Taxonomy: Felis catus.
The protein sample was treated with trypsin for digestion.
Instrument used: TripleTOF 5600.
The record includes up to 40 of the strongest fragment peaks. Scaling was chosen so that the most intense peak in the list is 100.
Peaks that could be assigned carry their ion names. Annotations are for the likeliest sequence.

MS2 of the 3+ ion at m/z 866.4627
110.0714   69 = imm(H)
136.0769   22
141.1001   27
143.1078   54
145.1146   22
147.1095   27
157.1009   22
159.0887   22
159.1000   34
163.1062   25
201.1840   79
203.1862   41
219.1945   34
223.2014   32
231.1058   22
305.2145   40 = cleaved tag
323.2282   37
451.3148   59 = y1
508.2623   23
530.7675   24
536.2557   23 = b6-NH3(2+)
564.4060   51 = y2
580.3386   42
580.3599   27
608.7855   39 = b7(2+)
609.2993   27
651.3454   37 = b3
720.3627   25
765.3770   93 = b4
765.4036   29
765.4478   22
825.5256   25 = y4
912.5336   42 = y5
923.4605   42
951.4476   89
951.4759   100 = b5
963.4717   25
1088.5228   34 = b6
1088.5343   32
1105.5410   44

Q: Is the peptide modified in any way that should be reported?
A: Yes, it is modified: an iTRAQ 8-plex tag on the N-terminus and an iTRAQ 8-plex tag on K16.

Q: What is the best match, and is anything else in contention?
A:
#1 [+304.2054]-SMQNWHQLENLSNFIK[+304.2054] (99%)

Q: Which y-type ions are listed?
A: y1, y2, y4 and y5.

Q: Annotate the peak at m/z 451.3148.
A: It is y1 at m/z 451.3148: the last residue (K), charge 1+.

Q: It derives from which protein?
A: Calponin (CNN2, A0ABI8A920), residues 97 to 112.